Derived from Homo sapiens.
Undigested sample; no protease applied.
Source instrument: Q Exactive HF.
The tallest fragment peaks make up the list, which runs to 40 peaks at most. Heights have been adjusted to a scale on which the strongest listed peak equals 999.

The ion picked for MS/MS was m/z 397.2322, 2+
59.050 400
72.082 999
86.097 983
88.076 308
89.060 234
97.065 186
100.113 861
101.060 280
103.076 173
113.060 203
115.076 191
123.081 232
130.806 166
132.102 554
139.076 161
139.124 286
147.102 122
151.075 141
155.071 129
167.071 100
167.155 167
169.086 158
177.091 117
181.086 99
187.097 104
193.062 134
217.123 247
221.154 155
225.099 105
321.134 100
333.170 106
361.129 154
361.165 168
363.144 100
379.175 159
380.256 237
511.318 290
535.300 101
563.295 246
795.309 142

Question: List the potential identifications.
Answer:
* SHGPIAVL, probability 0.95

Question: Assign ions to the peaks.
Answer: immonium V 72.082; immonium L/I 86.097; y1 132.102; b4-H2O²⁺ 181.086; b2 225.099; b4-H2O 361.165; b4 379.175; a6 535.300; b6 563.295

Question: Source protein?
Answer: Cyclin-dependent kinase 13 (CDK13, Q14004), residues 1430 to 1437.

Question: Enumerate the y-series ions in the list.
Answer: y1.

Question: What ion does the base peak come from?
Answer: The ion immonium V gives the peak at m/z 72.082; it corresponds to the immonium ion of valine.